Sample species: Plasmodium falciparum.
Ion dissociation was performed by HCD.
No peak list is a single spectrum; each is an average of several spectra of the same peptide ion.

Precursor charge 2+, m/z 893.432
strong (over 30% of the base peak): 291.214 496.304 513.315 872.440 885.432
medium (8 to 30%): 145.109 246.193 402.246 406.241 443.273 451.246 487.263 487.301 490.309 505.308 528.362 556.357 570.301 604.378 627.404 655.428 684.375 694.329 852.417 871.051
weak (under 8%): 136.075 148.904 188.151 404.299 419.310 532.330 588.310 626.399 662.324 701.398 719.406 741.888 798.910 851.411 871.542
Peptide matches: {"[iTRAQ4plex]-DINTFLEDNEC[Carbamidomethyl]K[iTRAQ4plex]": "90%"}
Elemental formula: C70[13C]6H120N18[15N]2O27S
Calculated mass: 1784.8494 Da
Cleavages seen: 5 of 11
Marked peaks: 291.214 y1 +K[iTRAQ4plex], 451.246 y2 +C[Carbamidomethyl], 694.329 y4 +NE, 487.263 b3 +[iTRAQ4plex]-DIN, 588.310 b4 +T, 570.301 b4-18, 145.109 tag ion